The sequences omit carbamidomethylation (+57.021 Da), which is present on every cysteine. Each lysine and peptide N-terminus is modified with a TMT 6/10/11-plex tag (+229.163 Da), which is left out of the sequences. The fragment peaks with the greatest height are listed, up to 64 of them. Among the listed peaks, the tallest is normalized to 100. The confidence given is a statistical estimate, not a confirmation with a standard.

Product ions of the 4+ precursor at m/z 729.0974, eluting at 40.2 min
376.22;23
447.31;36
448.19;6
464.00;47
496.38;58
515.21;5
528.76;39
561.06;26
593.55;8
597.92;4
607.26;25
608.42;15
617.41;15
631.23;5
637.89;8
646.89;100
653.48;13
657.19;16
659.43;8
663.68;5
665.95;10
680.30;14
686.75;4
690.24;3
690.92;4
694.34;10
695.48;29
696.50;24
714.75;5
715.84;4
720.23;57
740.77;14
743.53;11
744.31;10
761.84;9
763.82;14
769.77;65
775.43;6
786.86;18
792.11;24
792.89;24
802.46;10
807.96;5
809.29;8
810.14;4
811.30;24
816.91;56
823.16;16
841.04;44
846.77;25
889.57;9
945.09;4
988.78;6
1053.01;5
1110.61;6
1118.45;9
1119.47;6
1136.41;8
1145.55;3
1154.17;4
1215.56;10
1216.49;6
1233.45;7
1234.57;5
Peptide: ESS(ph)PPREEAPPPPPPTEDSCAK
Certainty: medium, 80%
Could also be: ES(ph)SPPREEAPPPPPPTEDSCAK, very low, 20%
The fragments leave the site open.
From protein: DNA-binding protein SATB2 (SATB2, Q9UPW6)
Protein positions: 592-613
Taxon: Homo sapiens
Precursor neutral mass: 2912.360 Da
Peak annotations (top candidate):
376.22,y(1)
447.31,y(2)
607.26,y(3)
694.34,y(4)
809.29,y(5)
1136.41,y(8)
1233.45,y(9)
617.41,y(9)++
665.95,y(10)++
811.30,y(13)++
646.89,b(9)++
841.04,b(13)++
889.57,b(14)++
988.78,b(16)++
1053.01,b(17)++
1110.61,b(18)++
1154.17,b(19)++
1118.45,y(8)-H2O
1215.56,y(9)-H2O
802.46,y(13)-H2O++
515.21,b(3)-H3PO4
597.92,b(9)-H3PO4++
743.53,b(12)-H3PO4++
792.11,b(13)-H3PO4++ or b(12)++
448.19,y(2) isotope
810.14,y(5) isotope

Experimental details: Sample from Homo sapiens. Recorded for this sample: strain: HEK293T; material: cells; extract: phosphopeptide enrichment (Fe-NTA); fraction: 2. Protease: trypsin. Acquisition details: instrument Orbitrap Fusion Lumos, fragmentation CID. Fragment m/z values are accurate only to about 0.5.